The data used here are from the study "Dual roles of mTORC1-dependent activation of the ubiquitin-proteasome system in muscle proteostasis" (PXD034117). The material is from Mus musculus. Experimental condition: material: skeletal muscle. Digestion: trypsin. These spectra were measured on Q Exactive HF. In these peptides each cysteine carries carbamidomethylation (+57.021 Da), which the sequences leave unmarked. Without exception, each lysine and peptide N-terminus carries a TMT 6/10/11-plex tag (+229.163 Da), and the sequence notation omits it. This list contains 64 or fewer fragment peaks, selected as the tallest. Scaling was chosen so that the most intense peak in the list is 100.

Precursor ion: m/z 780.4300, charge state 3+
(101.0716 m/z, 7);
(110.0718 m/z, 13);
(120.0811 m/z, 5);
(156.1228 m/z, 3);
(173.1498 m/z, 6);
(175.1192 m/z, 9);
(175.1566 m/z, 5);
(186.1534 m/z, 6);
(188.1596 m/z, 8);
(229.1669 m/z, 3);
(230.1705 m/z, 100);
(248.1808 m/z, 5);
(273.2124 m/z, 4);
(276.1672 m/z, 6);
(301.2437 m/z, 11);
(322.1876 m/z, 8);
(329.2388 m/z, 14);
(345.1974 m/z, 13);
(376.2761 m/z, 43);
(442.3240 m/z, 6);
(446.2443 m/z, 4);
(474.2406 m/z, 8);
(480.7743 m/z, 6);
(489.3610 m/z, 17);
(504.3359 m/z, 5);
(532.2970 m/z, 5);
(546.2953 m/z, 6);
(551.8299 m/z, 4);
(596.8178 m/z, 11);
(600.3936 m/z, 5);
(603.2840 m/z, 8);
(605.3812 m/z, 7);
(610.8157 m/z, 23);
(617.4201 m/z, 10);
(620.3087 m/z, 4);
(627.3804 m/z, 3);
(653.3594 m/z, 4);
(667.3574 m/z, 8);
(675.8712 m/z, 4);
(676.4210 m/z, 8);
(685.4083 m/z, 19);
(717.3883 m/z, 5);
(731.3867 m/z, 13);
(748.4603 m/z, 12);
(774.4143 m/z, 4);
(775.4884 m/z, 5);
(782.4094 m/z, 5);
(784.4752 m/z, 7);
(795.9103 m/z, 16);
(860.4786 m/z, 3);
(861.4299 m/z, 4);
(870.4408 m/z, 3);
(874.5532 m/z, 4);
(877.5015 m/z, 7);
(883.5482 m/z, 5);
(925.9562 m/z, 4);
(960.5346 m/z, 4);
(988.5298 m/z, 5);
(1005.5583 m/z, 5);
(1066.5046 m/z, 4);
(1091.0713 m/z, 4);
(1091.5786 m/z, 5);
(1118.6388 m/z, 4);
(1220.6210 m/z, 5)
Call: DEEKMELQEMQLK picked at isotope +1, high
PTMs: only the fixed ones | Molecular formula: C92[13C]12H175N20[15N]3O32S2 | Backbone bonds with an ion: 12 of 12 | Observed mass: 2338.268 Da (M+1 peak) | Order not shown by the fragments: none
Fragment annotation: imm(Q) (101.07), whole tag (230.17), b1 (345.20), y1 (376.28), a2 (446.24), b2 (474.24), b4^2 (480.77), y2 (489.36), b5^2 (546.30), y3-NH3 (600.39), b3 (603.28), b6^2 (610.82), y3 (617.42), b7^2 (667.36), b8^2 (731.39), y4 (748.46), precursor-NH3^3 (774.41), b9^2 (795.91), y5-NH3 (860.48), b10^2 (861.43), y5 (877.50), b4 (960.53), y6-NH3 (988.53), y6 (1005.56), b5 (1091.58), y7 (1118.64), b6 (1220.62)